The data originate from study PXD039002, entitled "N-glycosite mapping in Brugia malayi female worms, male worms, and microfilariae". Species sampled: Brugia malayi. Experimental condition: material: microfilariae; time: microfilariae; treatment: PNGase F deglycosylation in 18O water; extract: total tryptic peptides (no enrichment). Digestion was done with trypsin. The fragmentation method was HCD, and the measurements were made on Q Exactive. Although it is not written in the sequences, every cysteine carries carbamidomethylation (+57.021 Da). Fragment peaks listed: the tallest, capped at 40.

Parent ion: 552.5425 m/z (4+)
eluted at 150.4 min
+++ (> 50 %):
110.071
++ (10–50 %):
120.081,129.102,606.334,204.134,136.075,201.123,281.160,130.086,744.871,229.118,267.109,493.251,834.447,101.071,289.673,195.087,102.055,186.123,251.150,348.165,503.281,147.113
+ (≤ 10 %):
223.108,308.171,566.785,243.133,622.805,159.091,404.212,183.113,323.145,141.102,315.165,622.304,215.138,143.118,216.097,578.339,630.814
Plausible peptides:
  GLHGQLLDLQSYLHEVAEGK, 0.99
Chemical formula: C98H155N27O31
Precursor mass error: +1.2 ppm
Share of listed intensity explained: 79%
Backbone bonds with an ion: 11 of 19
Measured neutral mass: 2206.141 Da
Order not fixed by the main ion series: G1-H3, G4-Q5, S11-E15, A17-E18
Ions assigned: 101.071 -> imm Q | 102.055 -> imm E | 110.071 -> imm H | 129.102 -> y1-H2O | 130.086 -> y1-NH3 | 136.075 -> imm Y | 143.118 -> a2 | 147.113 -> y1 | 186.123 -> y2-H2O | 195.087 -> internal-HG | 201.123 -> internal-LD-CO | 204.134 -> y2 | 216.097 -> internal-QS | 229.118 -> internal-LD | 251.150 -> internal-LH | 267.109 -> internal-HE | 308.171 -> b3 | 315.165 -> y3-H2O | 323.145 -> internal-HGQ | 404.212 -> y4 | 493.251 -> b5 | 503.281 -> y5 | 566.785 -> y10++ | 578.339 -> a6 | 606.334 -> b6 | 622.304 -> y11-NH3++ | 622.805 -> y11-NH3++ isotope | 630.814 -> y11++ | 744.871 -> y13++ | 834.447 -> b8